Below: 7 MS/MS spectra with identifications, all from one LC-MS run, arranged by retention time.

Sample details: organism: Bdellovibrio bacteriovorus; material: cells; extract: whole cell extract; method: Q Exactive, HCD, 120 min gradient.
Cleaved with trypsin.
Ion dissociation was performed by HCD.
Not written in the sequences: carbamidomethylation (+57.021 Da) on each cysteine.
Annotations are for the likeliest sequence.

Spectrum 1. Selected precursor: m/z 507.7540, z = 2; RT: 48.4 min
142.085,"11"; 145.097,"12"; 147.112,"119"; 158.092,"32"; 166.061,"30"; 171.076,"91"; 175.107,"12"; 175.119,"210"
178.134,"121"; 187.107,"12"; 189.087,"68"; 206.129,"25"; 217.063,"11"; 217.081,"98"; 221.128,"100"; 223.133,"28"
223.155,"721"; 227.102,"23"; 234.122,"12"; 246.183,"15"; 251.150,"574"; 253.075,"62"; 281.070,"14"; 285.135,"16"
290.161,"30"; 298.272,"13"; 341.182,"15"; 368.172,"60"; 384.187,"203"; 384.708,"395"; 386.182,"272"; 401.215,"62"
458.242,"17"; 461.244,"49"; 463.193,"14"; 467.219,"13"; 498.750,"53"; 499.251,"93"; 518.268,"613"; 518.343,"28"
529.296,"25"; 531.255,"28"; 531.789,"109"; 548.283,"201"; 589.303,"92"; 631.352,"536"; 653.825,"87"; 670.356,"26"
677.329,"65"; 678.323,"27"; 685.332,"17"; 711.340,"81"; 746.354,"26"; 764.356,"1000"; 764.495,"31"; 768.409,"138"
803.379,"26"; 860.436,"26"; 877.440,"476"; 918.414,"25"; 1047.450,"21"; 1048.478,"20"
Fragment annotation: 175.119 -> y1+ +R, 401.215 -> y3+ +PE, 548.283 -> y4+ +F, 677.329 -> y5+ +E, 764.356 -> y6+ +S, 877.440 -> y7+ +L, 251.150 -> b2+ +HL, 467.219 -> b4+ +SE, 711.340 -> b6+ +FP, 158.092 -> y1-NH3+, 384.187 -> y3-NH3+, 531.255 -> y4-NH3+, 746.354 -> y6-H2O+, 223.155 -> a2+, 498.750 -> p-H2O++, 189.087 -> SE-CO internal, 217.081 -> SE internal, 227.102 -> PE internal
Candidate: HLSEFPER, probability 99%

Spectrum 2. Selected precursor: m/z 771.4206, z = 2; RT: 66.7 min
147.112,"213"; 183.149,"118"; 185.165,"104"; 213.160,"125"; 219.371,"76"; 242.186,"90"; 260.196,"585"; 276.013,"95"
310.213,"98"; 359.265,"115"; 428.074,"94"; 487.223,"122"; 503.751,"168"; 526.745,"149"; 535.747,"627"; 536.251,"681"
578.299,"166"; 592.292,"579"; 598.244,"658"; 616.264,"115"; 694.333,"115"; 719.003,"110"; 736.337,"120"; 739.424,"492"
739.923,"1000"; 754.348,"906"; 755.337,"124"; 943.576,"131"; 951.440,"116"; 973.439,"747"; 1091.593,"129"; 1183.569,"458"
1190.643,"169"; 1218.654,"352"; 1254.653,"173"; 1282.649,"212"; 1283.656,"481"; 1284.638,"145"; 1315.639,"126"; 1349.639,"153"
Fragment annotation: 147.112 -> y1+ +K, 260.196 -> y2+ +I, 359.265 -> y3+ +V, 973.439 -> b9+, 487.223 -> b9++, 535.747 -> b10++ +P, 1183.569 -> b11+ +I, 592.292 -> b11++, 1282.649 -> b12+ +V, 242.186 -> y2-H2O+, 526.745 -> b10-H2O++, 1254.653 -> a12+, 739.424 -> p-CH4SO++, 310.213 -> PIV internal, 536.251 -> b10++ isotope
Candidate: TGAM[Oxidation]DRPVEPIVIK, probability 90%

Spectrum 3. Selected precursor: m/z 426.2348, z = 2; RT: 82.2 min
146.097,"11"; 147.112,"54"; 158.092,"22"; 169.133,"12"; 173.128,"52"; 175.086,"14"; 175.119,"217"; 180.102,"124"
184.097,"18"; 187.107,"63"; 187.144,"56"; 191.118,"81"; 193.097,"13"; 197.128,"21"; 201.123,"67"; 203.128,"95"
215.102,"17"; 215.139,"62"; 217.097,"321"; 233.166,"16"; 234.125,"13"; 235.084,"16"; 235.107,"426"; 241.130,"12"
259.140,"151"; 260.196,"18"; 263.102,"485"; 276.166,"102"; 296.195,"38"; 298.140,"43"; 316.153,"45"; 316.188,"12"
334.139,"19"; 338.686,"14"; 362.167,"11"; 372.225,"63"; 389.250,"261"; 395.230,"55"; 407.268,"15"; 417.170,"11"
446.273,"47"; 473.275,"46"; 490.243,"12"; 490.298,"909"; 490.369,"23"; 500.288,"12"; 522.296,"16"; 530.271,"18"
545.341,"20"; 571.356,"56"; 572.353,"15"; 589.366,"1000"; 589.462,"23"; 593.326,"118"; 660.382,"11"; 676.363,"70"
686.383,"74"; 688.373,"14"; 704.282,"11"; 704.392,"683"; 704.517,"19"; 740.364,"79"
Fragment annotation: 175.119 -> y1+ +R, 276.166 -> y2+ +T, 389.250 -> y3+ +L, 490.298 -> y4+ +T, 589.366 -> y5+ +V, 704.392 -> y6+ +D, 263.102 -> b2+ +FD, 362.167 -> b3+ +V, 158.092 -> y1-NH3+, 259.140 -> y2-NH3+, 372.225 -> y3-NH3+, 473.275 -> y4-NH3+, 571.356 -> y5-H2O+, 686.383 -> y6-H2O+, 235.107 -> a2+, 173.128 -> VT-CO internal, 187.107 -> DV-CO internal, 187.144 -> TL-CO internal, 197.128 -> TL-H2O internal, 201.123 -> VT internal, 215.102 -> DV internal, 215.139 -> TL internal, 298.140 -> DVT-H2O internal, 316.153 -> DVT internal, 316.188 -> TLT internal
Candidate: FDVTLTR, probability 99%

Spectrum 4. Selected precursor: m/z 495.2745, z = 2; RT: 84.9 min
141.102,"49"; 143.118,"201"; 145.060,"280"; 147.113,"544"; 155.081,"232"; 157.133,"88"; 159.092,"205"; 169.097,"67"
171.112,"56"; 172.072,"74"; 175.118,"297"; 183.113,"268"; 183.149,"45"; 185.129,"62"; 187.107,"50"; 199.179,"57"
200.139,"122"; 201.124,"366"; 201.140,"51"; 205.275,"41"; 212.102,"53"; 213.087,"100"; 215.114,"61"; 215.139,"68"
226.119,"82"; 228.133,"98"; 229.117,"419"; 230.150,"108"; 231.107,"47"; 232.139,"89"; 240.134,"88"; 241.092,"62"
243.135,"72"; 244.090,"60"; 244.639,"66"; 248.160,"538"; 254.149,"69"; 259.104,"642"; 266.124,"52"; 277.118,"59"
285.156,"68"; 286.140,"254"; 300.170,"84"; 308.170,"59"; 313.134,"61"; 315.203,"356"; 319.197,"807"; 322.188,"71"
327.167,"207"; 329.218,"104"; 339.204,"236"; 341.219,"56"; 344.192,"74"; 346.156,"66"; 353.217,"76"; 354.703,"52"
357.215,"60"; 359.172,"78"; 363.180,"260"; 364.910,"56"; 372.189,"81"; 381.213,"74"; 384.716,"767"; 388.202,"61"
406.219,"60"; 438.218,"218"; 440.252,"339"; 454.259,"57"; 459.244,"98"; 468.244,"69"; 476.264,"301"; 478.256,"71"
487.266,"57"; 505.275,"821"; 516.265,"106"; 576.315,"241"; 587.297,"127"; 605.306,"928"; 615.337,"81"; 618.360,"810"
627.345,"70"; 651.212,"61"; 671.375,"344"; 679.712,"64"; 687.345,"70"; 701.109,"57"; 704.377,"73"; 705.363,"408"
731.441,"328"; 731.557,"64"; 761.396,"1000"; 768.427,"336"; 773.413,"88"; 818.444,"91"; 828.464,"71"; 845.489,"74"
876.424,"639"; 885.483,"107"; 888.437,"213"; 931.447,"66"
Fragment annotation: 147.113 -> y1+ +K, 248.160 -> y2+ +T, 319.197 -> y3+ +A, 505.275 -> y4+ +W, 618.360 -> y5+ +L, 731.441 -> y6+ +L, 845.489 -> y7+ +N, 145.060 -> b2+ +SG, 259.104 -> b3+ +N, 372.189 -> b4+ +L, 230.150 -> y2-H2O+, 487.266 -> y4-H2O+, 828.464 -> y7-NH3+, 885.483 -> y8-NH3+, 241.092 -> b3-H2O+, 468.244 -> b5-NH3+, 231.107 -> a3+, 344.192 -> a4+, 285.156 -> GNL internal, 341.219 -> NLL internal, 359.172 -> WAT internal, 159.092 -> imm. W
Candidate: SGNLLWATK, probability 99%
Another precursor seems to contribute: AHGLHVLPGVIDSQVHFR, 4+, precursor 496.27. Ions: 175.118 -> y1+, 266.124 -> b3+, 322.188 -> y2+, 459.244 -> y3+, 516.265 -> b5+, 615.337 -> b6+, 888.437 -> y7+

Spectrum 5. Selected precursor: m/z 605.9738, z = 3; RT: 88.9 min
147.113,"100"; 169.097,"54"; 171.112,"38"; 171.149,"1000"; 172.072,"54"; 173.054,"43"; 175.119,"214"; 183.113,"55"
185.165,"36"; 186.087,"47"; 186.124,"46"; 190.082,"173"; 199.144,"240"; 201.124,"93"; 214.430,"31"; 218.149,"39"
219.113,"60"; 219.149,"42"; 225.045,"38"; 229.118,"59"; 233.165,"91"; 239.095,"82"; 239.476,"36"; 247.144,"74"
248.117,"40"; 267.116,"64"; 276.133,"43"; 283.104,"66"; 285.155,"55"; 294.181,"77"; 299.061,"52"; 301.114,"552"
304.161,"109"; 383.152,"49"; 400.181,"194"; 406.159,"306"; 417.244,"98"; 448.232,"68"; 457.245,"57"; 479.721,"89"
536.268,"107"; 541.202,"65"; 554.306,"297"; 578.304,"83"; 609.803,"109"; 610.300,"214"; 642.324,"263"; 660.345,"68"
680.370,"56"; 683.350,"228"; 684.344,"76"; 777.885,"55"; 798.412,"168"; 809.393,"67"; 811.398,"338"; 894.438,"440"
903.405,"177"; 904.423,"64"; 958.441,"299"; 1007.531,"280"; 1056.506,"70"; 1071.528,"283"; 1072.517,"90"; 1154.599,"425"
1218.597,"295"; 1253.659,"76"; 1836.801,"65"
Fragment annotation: 175.119 -> y1+ +R, 304.161 -> y2+ +E, 417.244 -> y3+ +L, 554.306 -> y4+ +H, 683.350 -> y5+ +E, 811.398 -> y6+ +Q, 958.441 -> y7+ +M[Oxidation], 479.721 -> y7++, 1071.528 -> y8+ +L, 536.268 -> y8++, 1218.597 -> y9+ +F, 609.803 -> y9++, 809.393 -> y13++, 199.144 -> b2+ +VV, 894.438 -> y7-CH4SO+, 1007.531 -> y8-CH4SO+, 1154.599 -> y9-CH4SO+, 1253.659 -> y10-CH4SO+, 171.149 -> a2+, 173.054 -> DG internal, 186.087 -> GQ internal, 219.149 -> VF-CO internal, 247.144 -> VF internal, 285.155 -> GQV internal, 301.114 -> DGQ internal, 400.181 -> VDGQ internal
Candidate: VVDGQVFLM[Oxidation]QEHLER, probability 99%

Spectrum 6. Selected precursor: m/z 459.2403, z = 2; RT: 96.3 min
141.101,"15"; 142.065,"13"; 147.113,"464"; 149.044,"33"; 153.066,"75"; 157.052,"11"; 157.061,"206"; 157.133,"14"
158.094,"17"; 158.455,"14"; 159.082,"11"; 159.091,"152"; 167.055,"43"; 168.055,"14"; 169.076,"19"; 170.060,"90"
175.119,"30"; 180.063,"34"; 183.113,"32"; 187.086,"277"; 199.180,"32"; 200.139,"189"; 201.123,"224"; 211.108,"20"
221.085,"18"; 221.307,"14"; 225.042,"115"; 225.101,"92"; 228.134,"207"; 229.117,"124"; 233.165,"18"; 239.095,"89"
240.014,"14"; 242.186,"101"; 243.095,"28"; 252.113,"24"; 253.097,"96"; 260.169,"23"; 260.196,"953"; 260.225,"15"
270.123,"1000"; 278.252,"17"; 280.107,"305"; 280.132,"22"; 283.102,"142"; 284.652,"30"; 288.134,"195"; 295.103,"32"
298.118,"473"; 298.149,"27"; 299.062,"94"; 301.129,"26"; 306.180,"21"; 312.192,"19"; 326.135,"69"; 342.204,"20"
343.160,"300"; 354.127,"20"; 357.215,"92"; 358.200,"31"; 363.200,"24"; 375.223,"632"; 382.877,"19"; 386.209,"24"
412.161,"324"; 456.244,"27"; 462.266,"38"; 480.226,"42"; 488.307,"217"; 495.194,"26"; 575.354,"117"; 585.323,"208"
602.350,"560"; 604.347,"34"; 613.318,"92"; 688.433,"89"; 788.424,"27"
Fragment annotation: 147.113 -> y1+ +K, 260.196 -> y2+ +L, 375.223 -> y3+ +D, 488.307 -> y4+ +I, 602.350 -> y5+ +N, 788.424 -> y6+ +W, 242.186 -> y2-H2O+, 357.215 -> y3-H2O+, 358.200 -> y3-NH3+, 585.323 -> y5-NH3+, 386.209 -> y6-NH3++, 298.118 -> b2-H2O+, 412.161 -> b3-H2O+, 288.134 -> a2+, 200.139 -> NI-CO internal, 201.123 -> ID-CO internal, 228.134 -> NI internal, 229.117 -> ID internal, 301.129 -> WN internal, 342.204 -> IDL internal, 343.160 -> NID internal, 456.244 -> NIDL internal, 159.091 -> imm. W
Candidate: EWNIDLK, probability 99%

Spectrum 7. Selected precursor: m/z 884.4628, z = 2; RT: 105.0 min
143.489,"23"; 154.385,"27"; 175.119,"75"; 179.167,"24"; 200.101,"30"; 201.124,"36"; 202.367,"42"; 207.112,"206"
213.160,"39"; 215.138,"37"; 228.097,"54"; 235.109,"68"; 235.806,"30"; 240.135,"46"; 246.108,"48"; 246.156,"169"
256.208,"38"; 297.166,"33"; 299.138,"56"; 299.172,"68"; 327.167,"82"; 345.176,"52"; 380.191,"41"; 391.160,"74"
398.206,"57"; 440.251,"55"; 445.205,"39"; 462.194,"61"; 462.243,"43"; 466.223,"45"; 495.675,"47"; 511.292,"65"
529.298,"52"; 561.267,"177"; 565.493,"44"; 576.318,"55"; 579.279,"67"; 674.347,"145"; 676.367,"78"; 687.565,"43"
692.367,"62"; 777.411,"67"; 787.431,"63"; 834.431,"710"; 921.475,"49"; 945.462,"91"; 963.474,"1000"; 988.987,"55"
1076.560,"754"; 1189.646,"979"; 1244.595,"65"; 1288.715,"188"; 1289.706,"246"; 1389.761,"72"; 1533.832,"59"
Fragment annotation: 175.119 -> y1+ +R, 246.156 -> y2+ +A, 676.367 -> y6+, 777.411 -> y7+ +T, 834.431 -> y8+ +G, 963.474 -> y9+ +E, 1076.560 -> y10+ +I, 1189.646 -> y11+ +L, 1288.715 -> y12+ +V, 1389.761 -> y13+ +T, 1533.832 -> y15+ +SG, 235.109 -> b2+ +AY, 579.279 -> b6+, 692.367 -> b7+ +L, 445.205 -> y4-NH3+, 945.462 -> y9-H2O+, 462.194 -> b5-H2O+, 561.267 -> b6-H2O+, 674.347 -> b7-H2O+, 787.431 -> b8-H2O+, 207.112 -> a2+, 201.124 -> TV internal, 213.160 -> VL internal, 215.138 -> TL internal, 228.097 -> SGT-H2O internal, 246.108 -> SGT internal, 345.176 -> SGTV internal
Candidate: AYSGTVLIEGTTLSEAR, probability 99%